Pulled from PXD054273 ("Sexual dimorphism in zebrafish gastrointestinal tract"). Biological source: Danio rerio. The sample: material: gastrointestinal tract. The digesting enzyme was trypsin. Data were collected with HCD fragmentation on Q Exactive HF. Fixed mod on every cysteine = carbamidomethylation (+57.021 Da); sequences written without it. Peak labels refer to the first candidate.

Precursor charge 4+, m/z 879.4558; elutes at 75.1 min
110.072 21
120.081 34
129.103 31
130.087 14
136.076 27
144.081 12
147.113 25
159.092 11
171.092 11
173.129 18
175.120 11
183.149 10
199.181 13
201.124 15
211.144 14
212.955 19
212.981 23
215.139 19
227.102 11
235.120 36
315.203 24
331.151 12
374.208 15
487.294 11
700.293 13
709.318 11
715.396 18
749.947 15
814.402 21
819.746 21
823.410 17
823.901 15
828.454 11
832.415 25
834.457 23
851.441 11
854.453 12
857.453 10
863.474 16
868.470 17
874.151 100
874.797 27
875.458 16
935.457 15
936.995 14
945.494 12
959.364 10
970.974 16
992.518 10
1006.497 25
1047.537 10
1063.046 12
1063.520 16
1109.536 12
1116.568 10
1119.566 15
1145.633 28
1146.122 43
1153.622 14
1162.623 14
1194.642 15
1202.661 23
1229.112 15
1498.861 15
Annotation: 147.113: y1 +K, 1047.537: y9, 1498.861: y13, 749.947: y13++, 936.995: y17++, 1229.112: y22++, 819.746: y22+++, 857.453: y23+++ +L, 832.415: b7, 945.494: b8 +L, 129.103: y1-H2O, 130.087: y1-NH3, 992.518: y18-NH3++, 814.402: b7-H2O
Sequence: EELSM[+15.9949]LILLPEETQDGSDPLLKLESELTIDK, uncertain, 60%
Precursor neutral mass: 3513.794 Da